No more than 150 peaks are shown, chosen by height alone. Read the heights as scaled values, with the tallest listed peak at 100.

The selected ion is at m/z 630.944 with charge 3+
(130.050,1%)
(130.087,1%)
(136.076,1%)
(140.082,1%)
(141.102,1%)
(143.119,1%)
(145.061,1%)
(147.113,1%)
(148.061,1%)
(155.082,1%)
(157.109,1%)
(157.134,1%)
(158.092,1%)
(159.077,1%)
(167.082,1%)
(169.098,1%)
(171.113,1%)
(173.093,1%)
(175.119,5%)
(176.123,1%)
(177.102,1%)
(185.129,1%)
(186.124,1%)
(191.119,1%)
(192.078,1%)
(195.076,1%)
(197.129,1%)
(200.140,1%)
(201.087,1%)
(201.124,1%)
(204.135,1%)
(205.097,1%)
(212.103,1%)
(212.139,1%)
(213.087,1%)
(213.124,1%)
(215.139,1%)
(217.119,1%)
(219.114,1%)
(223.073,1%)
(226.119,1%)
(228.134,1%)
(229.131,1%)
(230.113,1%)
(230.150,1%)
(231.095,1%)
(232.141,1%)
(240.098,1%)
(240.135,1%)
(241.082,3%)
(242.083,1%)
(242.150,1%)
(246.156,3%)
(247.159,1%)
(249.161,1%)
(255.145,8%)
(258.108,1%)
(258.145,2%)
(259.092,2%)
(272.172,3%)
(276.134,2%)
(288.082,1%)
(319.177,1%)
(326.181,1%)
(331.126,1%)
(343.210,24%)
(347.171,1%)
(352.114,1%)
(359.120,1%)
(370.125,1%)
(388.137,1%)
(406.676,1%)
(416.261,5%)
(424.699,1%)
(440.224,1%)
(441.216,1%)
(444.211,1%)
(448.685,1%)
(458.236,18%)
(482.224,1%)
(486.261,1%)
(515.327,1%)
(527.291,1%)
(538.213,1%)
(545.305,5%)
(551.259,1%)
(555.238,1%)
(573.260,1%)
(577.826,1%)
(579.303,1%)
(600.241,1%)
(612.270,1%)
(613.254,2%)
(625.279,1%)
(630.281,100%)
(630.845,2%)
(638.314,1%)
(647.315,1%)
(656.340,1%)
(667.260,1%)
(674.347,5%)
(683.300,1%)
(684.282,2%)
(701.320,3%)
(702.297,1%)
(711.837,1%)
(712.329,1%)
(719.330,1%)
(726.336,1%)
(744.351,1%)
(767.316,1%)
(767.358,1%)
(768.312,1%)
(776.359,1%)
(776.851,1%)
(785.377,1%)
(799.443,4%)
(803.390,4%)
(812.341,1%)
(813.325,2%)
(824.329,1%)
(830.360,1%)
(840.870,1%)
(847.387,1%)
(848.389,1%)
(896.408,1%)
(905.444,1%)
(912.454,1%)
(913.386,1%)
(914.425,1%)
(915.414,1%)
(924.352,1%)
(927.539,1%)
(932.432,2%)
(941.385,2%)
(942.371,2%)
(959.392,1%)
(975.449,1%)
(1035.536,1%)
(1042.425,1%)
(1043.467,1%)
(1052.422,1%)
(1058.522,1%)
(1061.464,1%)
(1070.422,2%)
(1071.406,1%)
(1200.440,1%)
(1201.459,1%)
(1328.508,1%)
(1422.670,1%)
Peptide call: QEEK[+57.0215]EEEEEEEAVAR
Est. probability: 0.65
Competing matches: QEEKE[+57.0215]EEEEEEAVAR 0.10
The fragments leave the site open.
Fragment annotation (first sequence):
175.12 y1
246.16 y2
416.26 y4
545.31 y5
674.35 y6
803.39 y7
932.43 y8
258.11 b2
830.36 b6
959.39 b7
157.11 y1-H2O
158.09 y1-NH3
229.13 y2-NH3
527.29 y5-H2O
656.34 y6-H2O
785.38 y7-H2O
914.43 y8-H2O
915.41 y8-NH3
1043.47 y9-H2O
240.10 b2-H2O
241.08 b2-NH3
370.13 b3-NH3
555.24 b4-NH3
683.30 b5-H2O
684.28 b5-NH3
812.34 b6-H2O
813.33 b6-NH3
406.68 b6-H2O++
941.39 b7-H2O
942.37 b7-NH3
1070.42 b8-H2O
1071.41 b8-NH3
600.24 b9-H2O++
1328.51 b10-H2O
230.11 a2
242.15 int AVA
388.14 int EEE
444.21 int EEK[+57.0215]
176.12 y1 isotope
242.08 b2-NH3 isotope
247.16 y2 isotope

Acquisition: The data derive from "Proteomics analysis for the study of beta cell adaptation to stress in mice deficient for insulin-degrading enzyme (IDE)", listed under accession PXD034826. The analysed material came from Mus musculus. Recorded for this sample: strain: NOD; material: pancreatic islets. The digesting enzyme was trypsin. Measured on timsTOF. These are deconvoluted peaks, so an ion of higher charge, the precursor included, can appear at its 1+ m/z.